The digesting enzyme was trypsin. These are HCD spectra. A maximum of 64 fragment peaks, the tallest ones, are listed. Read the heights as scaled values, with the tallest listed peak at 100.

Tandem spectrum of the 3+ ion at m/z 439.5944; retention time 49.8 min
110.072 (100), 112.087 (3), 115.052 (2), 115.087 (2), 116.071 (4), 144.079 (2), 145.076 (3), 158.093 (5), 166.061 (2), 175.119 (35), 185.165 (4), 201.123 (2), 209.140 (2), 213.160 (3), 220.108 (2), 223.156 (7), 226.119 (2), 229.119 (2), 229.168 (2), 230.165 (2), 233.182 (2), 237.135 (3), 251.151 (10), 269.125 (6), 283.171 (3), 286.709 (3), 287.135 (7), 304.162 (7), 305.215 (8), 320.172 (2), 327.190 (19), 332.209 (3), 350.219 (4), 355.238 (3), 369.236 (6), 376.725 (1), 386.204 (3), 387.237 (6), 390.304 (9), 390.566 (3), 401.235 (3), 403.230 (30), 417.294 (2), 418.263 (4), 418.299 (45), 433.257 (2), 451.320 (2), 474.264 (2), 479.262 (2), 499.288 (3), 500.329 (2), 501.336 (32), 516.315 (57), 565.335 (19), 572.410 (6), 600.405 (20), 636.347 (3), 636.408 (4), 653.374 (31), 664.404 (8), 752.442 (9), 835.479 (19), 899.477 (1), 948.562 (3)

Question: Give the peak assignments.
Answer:
175.12: y1 +R
304.16: y2 +E
403.23: y3 +V
516.32: y4 +L
653.37: y5 +H
327.19: y5++
752.44: y6 +V
376.73: y6++
899.48: y7 +M[Oxidation]
418.30: b1 +[TMTpro]-L
565.34: b2 +M[Oxidation]
664.40: b3 +V
401.24: b4++ +H
158.09: y1-NH3
287.14: y2-NH3
386.20: y3-NH3
499.29: y4-NH3
636.35: y5-NH3
835.48: y7-CH4SO
501.34: b2-CH4SO
600.41: b3-CH4SO
390.30: a1
636.41: a3
418.26: precursor-CH4SO+++
185.17: internal LV-CO
201.12: internal VE-CO
209.14: internal VH-CO
213.16: internal LV
223.16: internal HL-CO
229.12: internal VE
237.14: internal VH
251.15: internal HL
350.22: internal VHL
479.26: internal HLVE
110.07: H immonium
112.09: R-NH3 immonium
305.22: tag ion

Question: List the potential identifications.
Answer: [TMTpro]-LM[Oxidation]VHLVER (99%)

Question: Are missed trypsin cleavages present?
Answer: Zero.

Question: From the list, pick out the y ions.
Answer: y1, y2, y3, y4, y5, y6 and y7.